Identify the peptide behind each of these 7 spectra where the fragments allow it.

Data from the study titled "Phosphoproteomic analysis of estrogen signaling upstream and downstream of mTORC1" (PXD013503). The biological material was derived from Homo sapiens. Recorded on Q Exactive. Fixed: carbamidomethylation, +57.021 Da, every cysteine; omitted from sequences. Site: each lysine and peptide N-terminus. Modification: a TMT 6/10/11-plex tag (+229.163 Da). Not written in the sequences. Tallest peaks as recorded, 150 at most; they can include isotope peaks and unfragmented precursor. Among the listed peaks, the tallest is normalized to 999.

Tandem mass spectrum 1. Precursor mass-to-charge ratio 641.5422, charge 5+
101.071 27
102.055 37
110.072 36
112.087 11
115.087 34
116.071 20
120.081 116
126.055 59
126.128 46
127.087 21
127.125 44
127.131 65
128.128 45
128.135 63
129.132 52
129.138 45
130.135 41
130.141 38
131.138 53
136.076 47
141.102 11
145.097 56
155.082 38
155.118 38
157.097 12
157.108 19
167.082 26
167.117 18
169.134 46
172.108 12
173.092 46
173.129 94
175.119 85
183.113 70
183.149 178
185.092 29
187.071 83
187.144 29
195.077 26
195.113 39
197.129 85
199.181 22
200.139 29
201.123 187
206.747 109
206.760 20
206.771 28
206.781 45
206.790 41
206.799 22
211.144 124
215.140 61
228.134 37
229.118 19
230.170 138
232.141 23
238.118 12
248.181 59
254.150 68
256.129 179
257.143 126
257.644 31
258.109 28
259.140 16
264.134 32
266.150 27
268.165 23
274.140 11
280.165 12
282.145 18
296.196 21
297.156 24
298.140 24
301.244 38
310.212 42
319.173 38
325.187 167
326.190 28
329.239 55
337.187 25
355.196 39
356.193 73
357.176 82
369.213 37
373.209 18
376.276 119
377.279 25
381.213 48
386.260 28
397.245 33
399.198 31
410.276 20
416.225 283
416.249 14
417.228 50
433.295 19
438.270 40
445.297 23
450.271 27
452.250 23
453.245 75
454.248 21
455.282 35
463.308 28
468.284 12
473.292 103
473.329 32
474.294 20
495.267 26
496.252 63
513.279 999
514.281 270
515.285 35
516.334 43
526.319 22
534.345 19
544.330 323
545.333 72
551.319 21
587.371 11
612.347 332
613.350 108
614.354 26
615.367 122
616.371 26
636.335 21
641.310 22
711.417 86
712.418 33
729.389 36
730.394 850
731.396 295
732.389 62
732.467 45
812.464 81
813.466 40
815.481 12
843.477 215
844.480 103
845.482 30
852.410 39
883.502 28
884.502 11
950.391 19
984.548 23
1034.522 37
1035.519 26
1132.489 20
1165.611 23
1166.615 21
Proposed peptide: unassigned

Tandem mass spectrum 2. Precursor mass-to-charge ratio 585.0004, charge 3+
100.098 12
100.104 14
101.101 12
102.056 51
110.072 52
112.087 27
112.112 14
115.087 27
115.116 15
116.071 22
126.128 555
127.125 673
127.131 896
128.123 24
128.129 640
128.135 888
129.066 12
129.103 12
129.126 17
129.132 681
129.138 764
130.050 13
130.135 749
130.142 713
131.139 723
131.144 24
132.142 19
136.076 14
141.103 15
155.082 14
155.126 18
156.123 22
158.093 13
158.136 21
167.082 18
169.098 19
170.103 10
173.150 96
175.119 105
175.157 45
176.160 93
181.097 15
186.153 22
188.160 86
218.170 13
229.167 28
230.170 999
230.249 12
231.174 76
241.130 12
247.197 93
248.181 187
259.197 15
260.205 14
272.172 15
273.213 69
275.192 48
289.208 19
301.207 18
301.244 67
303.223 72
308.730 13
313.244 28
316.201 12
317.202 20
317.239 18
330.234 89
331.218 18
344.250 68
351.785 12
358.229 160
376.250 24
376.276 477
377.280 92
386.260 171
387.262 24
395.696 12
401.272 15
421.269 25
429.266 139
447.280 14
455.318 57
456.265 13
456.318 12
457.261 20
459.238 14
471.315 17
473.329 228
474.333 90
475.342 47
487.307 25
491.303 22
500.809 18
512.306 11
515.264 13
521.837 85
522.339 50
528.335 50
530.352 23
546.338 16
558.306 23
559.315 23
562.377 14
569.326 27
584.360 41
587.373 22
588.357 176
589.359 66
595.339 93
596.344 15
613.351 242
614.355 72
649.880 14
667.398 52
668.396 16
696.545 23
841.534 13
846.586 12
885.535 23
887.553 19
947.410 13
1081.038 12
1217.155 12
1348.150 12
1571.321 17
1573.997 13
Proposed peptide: QATT[Phospho]PKPDK
Estimated probability: 65%
Close rivals: QAT[Phospho]TPKPDK (35%)
Localization is not certain.
Annotated peaks (top candidate):
tag ion	230.170
reporter ion	127.131
reporter ion	128.135
reporter ion	129.138
reporter ion	130.135
reporter ion	131.139
reporter ion	130.142
reporter ion	129.132
reporter ion	127.125
reporter ion	128.129
reporter ion	126.128
y1	376.276
b4-H3PO4	613.351
y3	588.357
b1	358.229
b2	429.266
y1 M+1	377.280
a1	330.234
y5^2	521.837
tag ion M+1	231.174
b4-H3PO4 M+1	614.355
y3 M+1	589.359
PKPD internal	667.398
y5^2 M+1	522.339
reporter ion	131.144
reporter ion	128.123
y2	491.303
reporter ion M+1	132.142
reporter ion	129.126
PKPD internal M+1	668.396
a2	401.272
b3-H2O	512.306

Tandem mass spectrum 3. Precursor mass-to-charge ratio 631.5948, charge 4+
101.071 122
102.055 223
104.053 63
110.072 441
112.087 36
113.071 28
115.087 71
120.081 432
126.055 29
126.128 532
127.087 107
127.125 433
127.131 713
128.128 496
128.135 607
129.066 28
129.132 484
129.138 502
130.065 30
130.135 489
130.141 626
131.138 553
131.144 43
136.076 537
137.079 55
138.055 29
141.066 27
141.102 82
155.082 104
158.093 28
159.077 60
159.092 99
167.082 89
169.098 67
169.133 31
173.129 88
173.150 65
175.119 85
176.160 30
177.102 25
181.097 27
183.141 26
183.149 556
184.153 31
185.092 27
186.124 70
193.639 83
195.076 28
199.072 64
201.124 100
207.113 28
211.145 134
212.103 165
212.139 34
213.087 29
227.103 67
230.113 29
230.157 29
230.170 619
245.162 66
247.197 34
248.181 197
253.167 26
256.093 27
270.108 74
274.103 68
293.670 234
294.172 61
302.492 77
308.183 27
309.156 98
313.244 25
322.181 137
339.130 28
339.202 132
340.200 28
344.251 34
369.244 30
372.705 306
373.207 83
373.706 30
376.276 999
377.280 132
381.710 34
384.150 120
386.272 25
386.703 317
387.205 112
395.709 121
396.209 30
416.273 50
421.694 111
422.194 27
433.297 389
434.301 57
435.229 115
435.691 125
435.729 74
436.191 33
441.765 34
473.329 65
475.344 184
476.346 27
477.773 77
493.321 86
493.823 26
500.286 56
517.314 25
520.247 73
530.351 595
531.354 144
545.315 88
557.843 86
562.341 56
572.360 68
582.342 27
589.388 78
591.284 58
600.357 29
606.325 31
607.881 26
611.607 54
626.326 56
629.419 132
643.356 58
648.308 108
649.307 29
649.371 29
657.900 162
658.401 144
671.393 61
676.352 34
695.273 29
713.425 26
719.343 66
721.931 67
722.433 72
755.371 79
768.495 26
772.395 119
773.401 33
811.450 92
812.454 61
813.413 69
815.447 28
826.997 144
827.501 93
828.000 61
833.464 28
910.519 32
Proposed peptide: RMS[Phospho]GEPIQTVESIRVPGK picked at isotope +1
Estimated probability: 99%
Annotated peaks:
y1	376.276
reporter ion	127.131
reporter ion	130.141
tag ion	230.170
reporter ion	128.135
y3	530.351
reporter ion	131.138
reporter ion	126.128
reporter ion	129.138
reporter ion	128.128
reporter ion	130.135
reporter ion	129.132
reporter ion	127.125
y2	433.297
b5-H3PO4^2	386.703
b3-H3PO4^2	293.670
imm E	102.055
y10^2	657.900
y3 M+1	531.354
y13^2	826.997
y10^2 M+1	658.401
b4-H3PO4^2	322.181
y4	629.419
PIQ internal	339.202
y1 M+1	377.280
b5^2	435.691
imm Q	101.071
b5-H3PO4	772.395
b6-H3PO4^2	435.229
b5-H3PO4^2 M+1	387.205
y13^2 M+1	827.501
y8^2	557.843
y7^2	493.321
b1^2	193.639
b6-H3PO4^2 M+1	435.729
y11^2 M+1	722.433
y11^2	721.931
imm M	104.053
y13^2 M+2	828.000
b3-H3PO4^2 M+1	294.172
b4-H3PO4	643.356
y2 M+1	434.301
b2-NH3	500.286
y2-NH3	416.273
reporter ion	131.144
imm R-NH3	112.087
b5^2 M+1	436.191
b5-H3PO4 M+1	773.401
b9-H3PO4^2	606.325
PIQ internal M+1	340.200
y7^2 M+1	493.823
y5-NH3	768.495
b2	517.314
b1	386.272

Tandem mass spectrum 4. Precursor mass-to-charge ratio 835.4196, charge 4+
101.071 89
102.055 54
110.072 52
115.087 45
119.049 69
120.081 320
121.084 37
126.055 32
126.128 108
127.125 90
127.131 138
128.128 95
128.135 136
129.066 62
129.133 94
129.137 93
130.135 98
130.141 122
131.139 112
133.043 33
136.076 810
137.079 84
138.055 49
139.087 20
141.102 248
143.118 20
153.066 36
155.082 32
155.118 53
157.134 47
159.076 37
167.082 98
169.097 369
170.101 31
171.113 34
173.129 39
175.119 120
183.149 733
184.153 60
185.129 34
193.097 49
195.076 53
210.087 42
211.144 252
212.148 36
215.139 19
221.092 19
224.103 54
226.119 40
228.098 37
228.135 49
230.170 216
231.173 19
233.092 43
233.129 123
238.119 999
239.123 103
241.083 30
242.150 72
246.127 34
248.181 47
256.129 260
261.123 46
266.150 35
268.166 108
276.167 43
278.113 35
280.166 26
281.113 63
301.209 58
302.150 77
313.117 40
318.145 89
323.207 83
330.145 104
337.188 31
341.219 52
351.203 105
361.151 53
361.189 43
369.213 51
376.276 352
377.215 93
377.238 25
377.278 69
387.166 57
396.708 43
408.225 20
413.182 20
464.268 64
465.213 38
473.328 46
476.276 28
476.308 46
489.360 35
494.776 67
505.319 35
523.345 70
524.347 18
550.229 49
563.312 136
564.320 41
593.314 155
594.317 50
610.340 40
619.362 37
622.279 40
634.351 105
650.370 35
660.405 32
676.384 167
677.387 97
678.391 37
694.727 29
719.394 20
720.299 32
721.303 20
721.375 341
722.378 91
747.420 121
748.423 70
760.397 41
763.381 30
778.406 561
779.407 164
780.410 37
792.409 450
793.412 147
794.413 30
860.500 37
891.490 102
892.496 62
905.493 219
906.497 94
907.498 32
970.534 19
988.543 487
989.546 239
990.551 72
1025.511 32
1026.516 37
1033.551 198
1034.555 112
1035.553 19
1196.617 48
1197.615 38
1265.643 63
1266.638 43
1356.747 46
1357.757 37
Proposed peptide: no peptide assigned

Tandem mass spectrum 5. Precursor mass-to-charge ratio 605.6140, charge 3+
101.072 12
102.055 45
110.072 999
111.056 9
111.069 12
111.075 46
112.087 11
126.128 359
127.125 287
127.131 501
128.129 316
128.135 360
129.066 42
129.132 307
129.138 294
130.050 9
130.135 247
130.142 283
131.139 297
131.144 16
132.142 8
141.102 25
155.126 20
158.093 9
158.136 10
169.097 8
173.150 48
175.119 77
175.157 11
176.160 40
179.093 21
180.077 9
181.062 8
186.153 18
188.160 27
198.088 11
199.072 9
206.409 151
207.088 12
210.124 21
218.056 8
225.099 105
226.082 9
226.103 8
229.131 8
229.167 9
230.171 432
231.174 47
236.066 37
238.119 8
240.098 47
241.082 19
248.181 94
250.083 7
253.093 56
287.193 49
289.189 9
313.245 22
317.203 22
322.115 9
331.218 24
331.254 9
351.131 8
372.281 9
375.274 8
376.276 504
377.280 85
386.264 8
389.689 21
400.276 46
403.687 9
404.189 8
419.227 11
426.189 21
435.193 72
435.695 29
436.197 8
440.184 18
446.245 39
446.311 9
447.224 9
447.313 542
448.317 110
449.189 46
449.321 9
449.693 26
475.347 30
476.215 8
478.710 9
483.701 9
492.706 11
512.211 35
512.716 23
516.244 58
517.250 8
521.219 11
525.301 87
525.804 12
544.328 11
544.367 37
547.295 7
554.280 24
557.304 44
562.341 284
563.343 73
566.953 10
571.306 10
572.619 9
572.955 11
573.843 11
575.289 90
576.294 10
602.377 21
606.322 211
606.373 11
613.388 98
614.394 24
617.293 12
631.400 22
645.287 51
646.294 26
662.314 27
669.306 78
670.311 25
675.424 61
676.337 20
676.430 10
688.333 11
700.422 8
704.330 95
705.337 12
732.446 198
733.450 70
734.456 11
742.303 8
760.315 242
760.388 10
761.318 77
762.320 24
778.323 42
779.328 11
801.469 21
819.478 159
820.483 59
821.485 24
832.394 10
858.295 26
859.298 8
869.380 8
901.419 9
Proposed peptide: GCS[Phospho]EDHSGLDAK picked at isotope +1
Estimated probability: 99%
Annotated peaks:
imm H	110.072
y2	447.313
y1	376.276
reporter ion	127.131
tag ion	230.171
reporter ion	128.135
reporter ion	126.128
reporter ion	128.129
reporter ion	129.132
reporter ion	131.139
reporter ion	129.138
reporter ion	127.125
y3	562.341
reporter ion	130.142
reporter ion	130.135
b5-H3PO4	760.315
y5	732.446
y6	819.478
y2 M+1	448.317
HS internal	225.099
y1 M+1	377.280
b5-H3PO4 M+1	761.318
y3 M+1	563.343
y5 M+1	733.450
y4	675.424
y6 M+1	820.483
b3-H3PO4	516.244
DH internal	253.093
b4-H3PO4	645.287
b1	287.193
tag ion M+1	231.174
b6-H3PO4^2	449.189
imm H M+1	111.075
imm E	102.055
b6-H3PO4^2 M+1	449.693
b4-H3PO4 M+1	646.294
b5	858.295
y6 M+2	821.485
b5-H3PO4 M+2	762.320
y6-H2O	801.469
reporter ion	131.144
HS-H2O internal	207.088
b7-H3PO4^2	492.706
y5 M+2	734.456
a2	419.227
b8-H3PO4^2	521.219
precursor-H3PO4^3 M+1	572.955
y3-H2O	544.328
y4 M+1	676.430
b2	447.224
precursor-H3PO4^3	572.619
y2 M+2	449.321
reporter ion M+1	132.142
b5 M+1	859.298
HS internal M+1	226.103
b3-H3PO4 M+1	517.250

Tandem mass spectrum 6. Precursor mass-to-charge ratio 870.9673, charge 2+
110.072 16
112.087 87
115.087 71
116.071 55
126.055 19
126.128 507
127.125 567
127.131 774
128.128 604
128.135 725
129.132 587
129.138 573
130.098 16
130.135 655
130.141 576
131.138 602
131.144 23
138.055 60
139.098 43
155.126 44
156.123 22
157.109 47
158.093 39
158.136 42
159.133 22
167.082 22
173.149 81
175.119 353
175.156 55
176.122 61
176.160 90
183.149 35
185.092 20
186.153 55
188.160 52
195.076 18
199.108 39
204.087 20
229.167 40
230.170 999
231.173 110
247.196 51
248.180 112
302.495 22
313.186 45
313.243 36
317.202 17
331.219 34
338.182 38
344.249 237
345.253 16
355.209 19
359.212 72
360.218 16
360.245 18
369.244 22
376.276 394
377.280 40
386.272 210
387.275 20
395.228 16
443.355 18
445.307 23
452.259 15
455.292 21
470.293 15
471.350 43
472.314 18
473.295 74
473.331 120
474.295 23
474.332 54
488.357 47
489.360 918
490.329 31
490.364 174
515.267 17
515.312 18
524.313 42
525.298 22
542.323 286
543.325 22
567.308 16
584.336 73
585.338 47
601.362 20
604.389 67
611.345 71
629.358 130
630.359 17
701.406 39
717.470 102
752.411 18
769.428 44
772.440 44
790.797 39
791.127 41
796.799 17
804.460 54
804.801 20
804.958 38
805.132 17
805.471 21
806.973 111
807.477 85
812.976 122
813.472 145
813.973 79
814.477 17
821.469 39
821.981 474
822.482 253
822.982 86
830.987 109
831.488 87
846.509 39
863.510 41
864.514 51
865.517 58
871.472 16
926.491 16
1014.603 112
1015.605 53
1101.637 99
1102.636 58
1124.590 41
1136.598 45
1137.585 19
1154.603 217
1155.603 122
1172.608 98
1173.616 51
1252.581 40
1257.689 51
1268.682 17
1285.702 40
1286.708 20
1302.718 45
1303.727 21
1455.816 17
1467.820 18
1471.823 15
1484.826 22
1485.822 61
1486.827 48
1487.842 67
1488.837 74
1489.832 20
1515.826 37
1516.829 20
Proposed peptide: RSS[Phospho]SPAELDLK
Estimated probability: 85%
Close rivals: RS[Phospho]SSPAELDLK (10%)
Localization is not certain.
Annotated peaks (top candidate):
tag ion	230.170
y2	489.360
reporter ion	127.131
reporter ion	128.135
reporter ion	130.135
reporter ion	128.128
reporter ion	131.138
reporter ion	129.132
reporter ion	130.141
reporter ion	129.138
reporter ion	127.125
reporter ion	126.128
precursor-H3PO4^2	821.981
y1	376.276
b3-H3PO4	542.323
precursor-H3PO4^2 M+1	822.482
b9-H3PO4	1154.603
b1	386.272
y2 M+1	490.364
b4-H3PO4	629.358
b9-H3PO4 M+1	1155.603
y7	1014.603
tag ion M+1	231.173
y4	717.470
y8	1101.637
imm R-NH3	112.087
precursor-H3PO4^2 M+2	822.982
y3	604.389
y8 M+1	1102.636
y7 M+1	1015.605
y10-H3PO4	1257.689
y2-H2O	471.350
y1 M+1	377.280
b9	1252.581
y5	846.509
a2	445.307
reporter ion	131.144
b3-H3PO4 M+1	543.325
b2-H2O	455.292
b1 M+1	387.275
b4-H3PO4 M+1	630.359
b7-H3PO4	926.491

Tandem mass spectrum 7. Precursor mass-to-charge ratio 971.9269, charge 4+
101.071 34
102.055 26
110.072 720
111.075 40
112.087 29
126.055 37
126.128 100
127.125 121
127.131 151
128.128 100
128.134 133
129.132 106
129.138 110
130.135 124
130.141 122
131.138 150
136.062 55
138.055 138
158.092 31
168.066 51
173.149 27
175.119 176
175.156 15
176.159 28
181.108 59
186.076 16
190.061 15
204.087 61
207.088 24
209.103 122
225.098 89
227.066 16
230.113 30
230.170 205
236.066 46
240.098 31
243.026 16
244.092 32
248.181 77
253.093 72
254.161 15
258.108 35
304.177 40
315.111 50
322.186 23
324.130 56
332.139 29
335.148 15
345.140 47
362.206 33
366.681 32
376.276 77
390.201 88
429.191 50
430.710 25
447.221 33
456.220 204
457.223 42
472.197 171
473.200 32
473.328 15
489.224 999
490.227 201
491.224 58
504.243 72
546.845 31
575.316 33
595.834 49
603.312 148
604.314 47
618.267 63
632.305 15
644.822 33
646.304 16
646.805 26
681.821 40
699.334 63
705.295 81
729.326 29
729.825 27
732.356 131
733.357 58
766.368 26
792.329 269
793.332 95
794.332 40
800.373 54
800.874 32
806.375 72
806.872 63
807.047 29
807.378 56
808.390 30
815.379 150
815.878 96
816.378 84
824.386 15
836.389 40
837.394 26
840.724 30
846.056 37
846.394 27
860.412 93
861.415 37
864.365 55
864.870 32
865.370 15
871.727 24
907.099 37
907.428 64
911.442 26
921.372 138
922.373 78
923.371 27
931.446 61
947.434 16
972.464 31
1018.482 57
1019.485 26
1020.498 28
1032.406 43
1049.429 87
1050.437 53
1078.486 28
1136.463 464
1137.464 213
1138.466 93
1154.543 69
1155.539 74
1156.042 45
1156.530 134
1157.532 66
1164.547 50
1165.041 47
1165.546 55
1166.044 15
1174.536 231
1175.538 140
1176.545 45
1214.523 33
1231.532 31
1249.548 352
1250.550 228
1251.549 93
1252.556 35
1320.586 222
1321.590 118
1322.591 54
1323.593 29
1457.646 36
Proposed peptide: not identified